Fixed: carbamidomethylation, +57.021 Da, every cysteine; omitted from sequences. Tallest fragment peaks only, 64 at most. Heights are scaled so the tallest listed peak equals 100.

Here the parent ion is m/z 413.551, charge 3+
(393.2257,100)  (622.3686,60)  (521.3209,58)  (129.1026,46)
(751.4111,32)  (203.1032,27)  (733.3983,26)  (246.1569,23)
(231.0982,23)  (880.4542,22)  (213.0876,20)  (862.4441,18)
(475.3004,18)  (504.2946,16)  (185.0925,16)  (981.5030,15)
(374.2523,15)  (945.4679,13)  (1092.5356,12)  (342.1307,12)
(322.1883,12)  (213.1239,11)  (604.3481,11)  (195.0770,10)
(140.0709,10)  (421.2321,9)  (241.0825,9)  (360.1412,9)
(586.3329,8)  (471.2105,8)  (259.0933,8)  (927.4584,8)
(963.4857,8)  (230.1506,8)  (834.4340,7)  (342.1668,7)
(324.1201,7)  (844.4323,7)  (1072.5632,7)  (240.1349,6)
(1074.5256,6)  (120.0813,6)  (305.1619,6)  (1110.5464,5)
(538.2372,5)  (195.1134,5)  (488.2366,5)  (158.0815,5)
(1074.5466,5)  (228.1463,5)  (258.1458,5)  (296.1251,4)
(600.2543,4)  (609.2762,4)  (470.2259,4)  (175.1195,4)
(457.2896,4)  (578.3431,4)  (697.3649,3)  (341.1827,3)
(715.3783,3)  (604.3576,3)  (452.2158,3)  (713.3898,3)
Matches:
- KETEETKARF - 99%
Modifications: none | Chemical formula: C53H87N15O19 | Calculated mass: 1237.6303 Da | Intensity explained: 67% | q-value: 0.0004 | Protein match: ATP synthase F(0) complex subunit B1, mitochondrial (asb-1, Q20053) | Position in protein: 253-262 | Neutral mass: 1237.631 Da | Stretches of unproven order: R9-F10
Annotated peaks:
322.19,y2
393.23,y3
521.32,y4
622.37,y5
751.41,y6
880.45,y7
981.50,y8
1110.55,y9
258.15,b2
488.24,b4
305.16,y2-NH3
504.29,y4-NH3
604.36,y5-H2O
733.40,y6-H2O
862.44,y7-H2O
963.49,y8-H2O
1092.54,y9-H2O
240.13,b2-H2O
341.18,b3-H2O
342.17,b3-NH3
470.23,b4-H2O
471.21,b4-NH3
600.25,b5-NH3
230.15,a2
203.10,int. ET-CO
213.09,int. ET-H2O
228.15,int. AR
231.10,int. ET
241.08,int. EE-H2O
259.09,int. EE
342.13,int. ETE-H2O
360.14,int. ETE
457.29,int. TKAR
120.08,immonium F

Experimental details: organism=Caenorhabditis elegans. Recorded for this sample: strain: syp-4::ha(ie29); gfp::cosa-1(meIs8); genotype: HA-tagged SYP-4, GFP-tagged COSA-1; material: meiotic nuclei from germline; time: young adult (48 hours after L1); medium: peptone-enriched nematode growth medium with E. coli OP50; treatment: bait: anti-HA antibody (SYP-4::HA); extract: anti-HA immunoprecipitation, in-gel digestion. Protease for the digest: chymotrypsin.